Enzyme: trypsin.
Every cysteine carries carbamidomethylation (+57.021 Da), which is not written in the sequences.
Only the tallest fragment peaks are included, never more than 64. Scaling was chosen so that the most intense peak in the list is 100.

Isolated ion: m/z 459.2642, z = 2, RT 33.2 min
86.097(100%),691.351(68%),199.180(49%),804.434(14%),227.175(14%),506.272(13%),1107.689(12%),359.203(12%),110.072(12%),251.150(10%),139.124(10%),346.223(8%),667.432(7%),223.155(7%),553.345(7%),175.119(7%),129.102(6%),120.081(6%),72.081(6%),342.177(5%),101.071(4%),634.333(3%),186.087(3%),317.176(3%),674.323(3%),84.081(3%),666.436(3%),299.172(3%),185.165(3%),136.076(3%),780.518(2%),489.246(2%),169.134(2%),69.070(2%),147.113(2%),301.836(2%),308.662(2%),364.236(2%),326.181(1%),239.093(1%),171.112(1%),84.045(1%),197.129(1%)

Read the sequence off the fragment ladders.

At charge 2+, a precursor m/z of 459.2642 gives a neutral mass of 916.514 Da.

y ions, from the C-terminus, starting at water plus a proton (19.018):
y1 175.119: +156.101 = R
y3 359.203: +184.084 = perhaps P + S (order unknown)
y4 506.272: +147.069 = F
y5 634.333: +128.061 = Q
y6 691.351: +57.018 = G
y7 804.434: +113.083 = L/I
Subtracting the last y ion from MH+: 113.09 = L/I

Reading, N- to C-terminus: LLGQF{184.084}R (unresolved stretches are given as masses). L = Leu or Ile.

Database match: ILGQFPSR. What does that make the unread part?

PS accounts for the 184.084 gap (calc. 184.085).
The whole peptide comes to 916.513 Da, against 916.514 measured.

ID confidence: 99%
Ions assigned: {"84.045": "immonium Q-NH3", "86.097": "immonium L/I", "101.071": "immonium Q", "120.081": "immonium F", "171.112": "internal LG", "175.119": "y1", "186.087": "internal GQ", "199.180": "a2", "227.175": "b2", "299.172": "internal LGQ", "308.662": "y5-H2O++", "342.177": "y3-NH3", "359.203": "y3", "489.246": "y4-NH3", "506.272": "y4", "634.333": "y5", "674.323": "y6-NH3", "691.351": "y6", "804.434": "y7"}